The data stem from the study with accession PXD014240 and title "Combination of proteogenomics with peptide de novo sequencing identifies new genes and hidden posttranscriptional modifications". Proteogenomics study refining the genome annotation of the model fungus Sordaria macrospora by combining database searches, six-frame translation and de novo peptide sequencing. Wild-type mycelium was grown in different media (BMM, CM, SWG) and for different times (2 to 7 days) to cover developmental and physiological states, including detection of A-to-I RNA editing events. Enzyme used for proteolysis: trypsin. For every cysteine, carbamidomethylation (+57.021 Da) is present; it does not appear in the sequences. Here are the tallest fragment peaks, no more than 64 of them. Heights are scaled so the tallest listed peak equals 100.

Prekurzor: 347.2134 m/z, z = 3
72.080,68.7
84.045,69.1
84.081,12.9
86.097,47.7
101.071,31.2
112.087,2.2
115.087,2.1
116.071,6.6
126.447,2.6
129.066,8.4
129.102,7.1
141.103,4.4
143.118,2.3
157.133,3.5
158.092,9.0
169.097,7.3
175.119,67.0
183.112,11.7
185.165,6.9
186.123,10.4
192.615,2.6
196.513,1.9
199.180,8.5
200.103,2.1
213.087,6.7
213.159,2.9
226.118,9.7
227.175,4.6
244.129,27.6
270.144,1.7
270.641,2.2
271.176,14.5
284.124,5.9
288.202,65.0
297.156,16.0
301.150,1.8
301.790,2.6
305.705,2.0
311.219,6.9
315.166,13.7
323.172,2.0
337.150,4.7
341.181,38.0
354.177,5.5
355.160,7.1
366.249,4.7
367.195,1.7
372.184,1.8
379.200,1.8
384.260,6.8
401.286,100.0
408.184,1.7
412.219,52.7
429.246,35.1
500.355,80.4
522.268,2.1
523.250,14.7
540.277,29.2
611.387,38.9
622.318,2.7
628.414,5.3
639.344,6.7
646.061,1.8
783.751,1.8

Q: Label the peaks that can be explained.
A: 401.286: y3, 500.355: y4, 84.045: imm(Q-NH3), 72.080: imm(V), 175.119: y1, 288.202: y2, 412.219: b4, 86.097: imm(L/I), 611.387: y5-NH3, 341.181: b3, 101.071: imm(Q), 540.277: b5, 244.129: b2, 297.156: internal PAQ, 523.250: b5-NH3, 271.176: y2-NH3, 84.081: imm(K-NH3), 226.118: b2-H2O, 158.092: y1-NH3, 199.180: internal LL-CO, 169.097: internal PA, 185.165: internal VL-CO, 384.260: y3-NH3, 639.344: b6, 213.087: internal DP, 284.124: internal DPA, 628.414: y5, 227.175: internal LL, 141.103: internal PA-CO, 213.159: internal VL, 622.318: b6-NH3, 270.641: b5++, 112.087: imm(R-NH3), 522.268: b5-H2O, 200.103: internal AQ, 323.172: b3-H2O

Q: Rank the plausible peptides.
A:
#1 KDPAQVLLR - confident, 99%